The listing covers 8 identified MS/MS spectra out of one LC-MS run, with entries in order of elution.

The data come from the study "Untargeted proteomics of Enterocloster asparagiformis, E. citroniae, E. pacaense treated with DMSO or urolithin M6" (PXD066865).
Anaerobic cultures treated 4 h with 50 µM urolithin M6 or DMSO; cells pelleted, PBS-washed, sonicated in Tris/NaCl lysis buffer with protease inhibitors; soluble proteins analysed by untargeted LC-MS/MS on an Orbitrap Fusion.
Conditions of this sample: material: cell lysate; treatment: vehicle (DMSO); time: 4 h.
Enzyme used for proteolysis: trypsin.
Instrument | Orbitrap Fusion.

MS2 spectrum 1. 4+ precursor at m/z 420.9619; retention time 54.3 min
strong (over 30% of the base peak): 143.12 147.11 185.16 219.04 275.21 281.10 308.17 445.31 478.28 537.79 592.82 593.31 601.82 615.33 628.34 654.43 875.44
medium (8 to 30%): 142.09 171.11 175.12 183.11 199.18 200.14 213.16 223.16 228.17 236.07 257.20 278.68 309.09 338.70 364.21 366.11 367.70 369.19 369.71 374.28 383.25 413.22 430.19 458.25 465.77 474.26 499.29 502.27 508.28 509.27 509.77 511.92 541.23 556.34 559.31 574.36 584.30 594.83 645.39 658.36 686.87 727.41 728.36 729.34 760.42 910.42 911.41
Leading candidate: FC[+58.0055]GIQAKDDAEAVKK
Match probability: 90%
Assigned peaks:
147.11,y1
275.21,y2
374.28,y3
445.31,y4
223.16,y4^2
574.36,y5
645.39,y6
760.42,y7
875.44,y8
502.27,y9^2
537.79,y10^2
601.82,y11^2
658.36,y12^2
686.87,y13^2
458.25,y13^3
511.92,y14^3
309.09,b2
366.11,b3
257.20,y2-18
556.34,y5-18
278.68,y5-18^2
592.82,y11-18^2
593.31,y11-17^2
281.10,a2
143.12,internal-GI-28
171.11,internal-GI
200.14,internal-AK
219.04,internal-C[+58.0055]G
228.17,internal-VK
430.19,internal-AKDD

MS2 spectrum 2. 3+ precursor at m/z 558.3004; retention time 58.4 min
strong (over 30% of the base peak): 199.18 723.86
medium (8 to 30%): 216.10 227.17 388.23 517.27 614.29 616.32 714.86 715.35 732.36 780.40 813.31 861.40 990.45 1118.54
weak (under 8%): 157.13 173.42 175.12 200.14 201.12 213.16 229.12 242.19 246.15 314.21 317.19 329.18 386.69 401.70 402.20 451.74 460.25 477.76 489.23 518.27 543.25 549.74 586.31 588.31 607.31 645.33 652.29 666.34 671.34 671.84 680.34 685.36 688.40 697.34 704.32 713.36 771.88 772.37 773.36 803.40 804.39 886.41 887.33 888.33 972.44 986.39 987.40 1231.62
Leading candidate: IISQIKEESQEAAAR
Match probability: 99%
Assigned peaks:
175.12,y1
246.15,y2
317.19,y3
388.23,y4
517.27,y5
645.33,y6
732.36,y7
861.40,y8
990.45,y9
1118.54,y10
1231.62,y11
616.32,y11^2
680.34,y12^2
723.86,y13^2
780.40,y14^2
227.17,b2
314.21,b3
972.44,y9-18
607.31,y11-18^2
671.34,y12-18^2
671.84,y12-17^2
714.86,y13-18^2
715.35,y13-17^2
771.88,y14-17^2
199.18,a2
201.12,internal-IS
216.10,internal-SQ
242.19,internal-IK
329.18,internal-ISQ

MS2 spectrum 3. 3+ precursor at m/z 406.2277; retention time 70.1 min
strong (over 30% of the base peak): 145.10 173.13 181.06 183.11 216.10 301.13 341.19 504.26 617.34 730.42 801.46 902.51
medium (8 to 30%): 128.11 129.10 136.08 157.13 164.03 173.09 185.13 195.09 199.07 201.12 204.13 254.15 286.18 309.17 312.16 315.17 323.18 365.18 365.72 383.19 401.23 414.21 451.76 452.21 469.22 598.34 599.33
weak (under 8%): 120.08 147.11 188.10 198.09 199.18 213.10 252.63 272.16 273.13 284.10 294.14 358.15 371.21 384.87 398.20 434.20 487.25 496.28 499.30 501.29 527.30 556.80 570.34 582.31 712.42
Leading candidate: SQVTALLYHGK
Match probability: 99%
Assigned peaks:
147.11,y1
204.13,y2
341.19,y3
504.26,y4
252.63,y4^2
617.34,y5
309.17,y5^2
730.42,y6
365.72,y6^2
801.46,y7
401.23,y7^2
902.51,y8
451.76,y8^2
501.29,y9^2
216.10,b2
315.17,b3
487.25,b5
129.10,y1-18
323.18,y3-18
556.80,y10-17^2
198.09,b2-18
199.07,b2-17
398.20,b4-18
188.10,a2
145.10,internal-TA-28
157.13,internal-AL-28
173.09,internal-TA
173.13,internal-VT-28
183.11,internal-VT-18
185.13,internal-AL
195.09,internal-HG
201.12,internal-VT
254.15,internal-VTA-18
272.16,internal-VTA
273.13,internal-YH-28
286.18,internal-TAL
301.13,internal-YH
358.15,internal-YHG
414.21,internal-LYH
527.30,internal-LLYH
136.08,Imm-Y

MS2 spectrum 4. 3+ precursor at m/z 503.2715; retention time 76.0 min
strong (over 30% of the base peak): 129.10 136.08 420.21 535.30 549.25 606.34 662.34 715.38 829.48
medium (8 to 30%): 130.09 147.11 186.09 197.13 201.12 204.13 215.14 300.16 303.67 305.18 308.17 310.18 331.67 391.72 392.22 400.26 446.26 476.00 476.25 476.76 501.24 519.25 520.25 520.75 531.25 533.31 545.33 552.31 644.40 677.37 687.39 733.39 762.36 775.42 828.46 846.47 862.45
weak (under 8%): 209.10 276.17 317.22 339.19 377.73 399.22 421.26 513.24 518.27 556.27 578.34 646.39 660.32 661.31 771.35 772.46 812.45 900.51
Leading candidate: EALKGAYILEDSAK
Match probability: 90%
Assigned peaks:
147.11,y1
305.18,y3
549.25,y5
662.34,y6
331.67,y6^2
775.42,y7
733.39,b7
846.47,b8
129.10,y1-18
130.09,y1-17
201.12,y2-17
531.25,y5-18
552.31,b6-18
715.38,b7-18
828.46,b8-18
136.08,Imm-Y

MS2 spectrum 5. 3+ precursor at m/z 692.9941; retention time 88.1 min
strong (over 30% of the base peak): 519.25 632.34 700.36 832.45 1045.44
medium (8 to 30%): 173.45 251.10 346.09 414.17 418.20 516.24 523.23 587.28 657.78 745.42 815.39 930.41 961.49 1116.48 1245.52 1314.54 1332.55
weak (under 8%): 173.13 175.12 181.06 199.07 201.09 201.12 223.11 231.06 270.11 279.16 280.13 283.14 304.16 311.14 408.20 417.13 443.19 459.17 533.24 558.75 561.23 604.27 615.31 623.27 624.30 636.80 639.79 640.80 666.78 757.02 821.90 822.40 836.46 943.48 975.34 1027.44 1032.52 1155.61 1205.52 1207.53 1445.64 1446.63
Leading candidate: RTEEALDDDAESIITNER
Match probability: 99%
Assigned peaks:
175.12,y1
304.16,y2
418.20,y3
519.25,y4
632.34,y5
745.42,y6
832.45,y7
961.49,y8
1032.52,y9
516.24,b4
587.28,b5
700.36,b6
815.39,b7
408.20,b7^2
930.41,b8
1045.44,b9
523.23,b9^2
1116.48,b10
558.75,b10^2
1245.52,b11
623.27,b11^2
1332.55,b12
666.78,b12^2
1445.64,b13
615.31,y5-17
943.48,y8-18
1027.44,b9-18
1314.54,b12-18
657.78,b12-18^2
173.13,internal-SI-28
201.09,internal-EA
201.12,internal-SI
231.06,internal-DD
346.09,internal-DDD
417.13,internal-DDDA
459.17,internal-LDDD
1446.63,b13 iso1

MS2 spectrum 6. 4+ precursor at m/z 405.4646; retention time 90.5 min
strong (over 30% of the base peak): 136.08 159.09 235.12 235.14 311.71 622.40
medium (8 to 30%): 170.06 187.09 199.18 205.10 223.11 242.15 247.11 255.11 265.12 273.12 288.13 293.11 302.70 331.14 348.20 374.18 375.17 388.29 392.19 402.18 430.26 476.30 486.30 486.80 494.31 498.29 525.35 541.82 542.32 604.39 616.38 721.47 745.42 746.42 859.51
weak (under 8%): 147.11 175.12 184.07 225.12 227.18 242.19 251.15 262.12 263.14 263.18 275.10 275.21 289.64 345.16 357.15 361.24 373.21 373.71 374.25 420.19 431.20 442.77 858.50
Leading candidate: FGGSAWEYVPHLKK
Match probability: 99%
Assigned peaks:
147.11,y1
275.21,y2
388.29,y3
525.35,y4
263.18,y4^2
622.40,y5
311.71,y5^2
721.47,y6
361.24,y6^2
442.77,y7^2
205.10,b2
262.12,b3
420.19,b5
498.29,y8-18^2
187.09,b2-18
331.14,b4-18
402.18,b5-18
392.19,a5
235.12,internal-PH
235.14,internal-YV-28
242.19,internal-LK
251.15,internal-HL
263.14,internal-YV
265.12,internal-EY-28
273.12,internal-GGSA
275.10,internal-EY-18
293.11,internal-EY
345.16,internal-SAW
348.20,internal-PHL
476.30,internal-PHLK
136.08,Imm-Y
159.09,Imm-W

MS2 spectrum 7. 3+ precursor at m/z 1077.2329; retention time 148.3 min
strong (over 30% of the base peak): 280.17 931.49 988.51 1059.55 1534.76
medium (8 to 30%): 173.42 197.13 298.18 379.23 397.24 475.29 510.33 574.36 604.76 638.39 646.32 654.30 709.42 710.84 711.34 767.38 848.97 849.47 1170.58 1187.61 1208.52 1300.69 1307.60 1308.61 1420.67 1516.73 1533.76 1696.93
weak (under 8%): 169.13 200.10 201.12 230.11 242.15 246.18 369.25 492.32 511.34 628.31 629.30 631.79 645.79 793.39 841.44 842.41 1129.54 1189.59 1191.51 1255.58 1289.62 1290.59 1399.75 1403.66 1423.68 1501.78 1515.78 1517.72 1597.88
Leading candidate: VGM[+15.9949]TQIFDENGVLIPVTVLQAGPC[+58.0055]VVTQVK
Match probability: 90%
Assigned peaks:
246.18,y2
475.29,y4
574.36,y5
931.49,y8
988.51,y9
1059.55,y10
1187.61,y11
1300.69,y12
1399.75,y13
1696.93,y16
848.97,y16^2
646.32,b6
793.39,b7
1208.52,b11
1307.60,b12
1420.67,b13
1533.76,b14
1170.58,y11-17
628.31,b6-18
1403.66,b13-17
1516.73,b14-17
169.13,internal-PV-28
197.13,internal-PV
200.10,internal-QA
201.12,internal-VT
230.11,internal-TQ
242.15,internal-QI
280.17,internal-PVT-18
298.18,internal-PVT
397.24,internal-PVTV
510.33,internal-PVTVL
638.39,internal-PVTVLQ
849.47,y16^2 iso1
1534.76,b14 iso1

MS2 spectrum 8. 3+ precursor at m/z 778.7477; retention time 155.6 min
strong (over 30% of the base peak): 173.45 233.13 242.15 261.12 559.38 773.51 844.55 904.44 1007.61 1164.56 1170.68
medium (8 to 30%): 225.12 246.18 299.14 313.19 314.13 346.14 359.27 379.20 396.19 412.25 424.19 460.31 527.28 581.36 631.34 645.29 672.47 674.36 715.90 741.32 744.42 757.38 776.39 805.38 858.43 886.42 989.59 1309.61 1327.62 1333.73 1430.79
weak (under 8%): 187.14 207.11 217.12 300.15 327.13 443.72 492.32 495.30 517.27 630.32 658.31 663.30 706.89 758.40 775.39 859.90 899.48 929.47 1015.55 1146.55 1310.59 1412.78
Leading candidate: LQAVDFTEPYYYATIVTLVK
Match probability: 99%
Assigned peaks:
246.18,y2
359.27,y3
460.31,y4
559.38,y5
672.47,y6
773.51,y7
844.55,y8
1007.61,y9
1170.68,y10
1333.73,y11
1430.79,y12
715.90,y12^2
242.15,b2
313.19,b3
412.25,b4
527.28,b5
674.36,b6
775.39,b7
904.44,b8
1164.56,b10
1327.62,b11
495.30,y9-18^2
1412.78,y12-18
225.12,b2-17
757.38,b7-18
886.42,b8-18
1146.55,b10-18
1309.61,b11-18
1310.59,b11-17
233.13,internal-PY-28
261.12,internal-PY
299.14,internal-YY-28
327.13,internal-YY
424.19,internal-PYY